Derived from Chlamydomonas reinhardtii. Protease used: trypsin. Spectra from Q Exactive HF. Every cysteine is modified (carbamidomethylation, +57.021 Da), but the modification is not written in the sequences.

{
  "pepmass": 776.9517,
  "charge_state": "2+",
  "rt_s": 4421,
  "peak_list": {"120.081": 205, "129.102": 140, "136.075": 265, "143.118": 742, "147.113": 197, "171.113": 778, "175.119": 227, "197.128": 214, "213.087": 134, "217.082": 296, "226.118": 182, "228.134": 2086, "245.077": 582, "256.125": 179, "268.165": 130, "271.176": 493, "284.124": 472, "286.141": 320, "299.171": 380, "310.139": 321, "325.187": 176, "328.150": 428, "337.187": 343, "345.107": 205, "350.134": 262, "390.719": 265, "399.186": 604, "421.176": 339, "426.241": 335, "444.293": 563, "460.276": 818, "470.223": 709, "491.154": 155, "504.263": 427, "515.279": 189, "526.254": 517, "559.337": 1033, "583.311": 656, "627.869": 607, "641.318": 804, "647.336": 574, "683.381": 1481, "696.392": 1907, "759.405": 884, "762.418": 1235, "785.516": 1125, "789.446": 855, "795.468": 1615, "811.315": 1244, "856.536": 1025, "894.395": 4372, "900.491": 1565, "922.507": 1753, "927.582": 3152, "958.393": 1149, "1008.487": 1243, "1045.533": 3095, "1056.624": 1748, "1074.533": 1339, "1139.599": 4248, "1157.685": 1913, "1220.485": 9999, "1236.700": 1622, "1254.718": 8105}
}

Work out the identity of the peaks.
y1 147.11 | y4 460.28 | y5 559.34 | y7 785.52 | y8 856.54 | y9 927.58 | y10 1056.62 | y11 1157.69 | y12 1254.72 | y12(2+) 627.87 | b2 171.11 | b3 228.13 | b4 299.17 | y1-18 129.10 | y12-18 1236.70 | y14-17(2+) 683.38 | a2 143.12 | a4 271.18 | internal GAP 226.12 | internal PTE-18 310.14 | internal VGAP 325.19 | internal PTE 328.15 | internal APTE 399.19 | internal PTEAA 470.22 | internal PTEAAL 583.31

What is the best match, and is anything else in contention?
AVGAPTEAALLVLAEK
Confidence in the match: confident, 99%

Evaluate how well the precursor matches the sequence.
The deviation from the calculated m/z of 776.9509 is +1.1 ppm.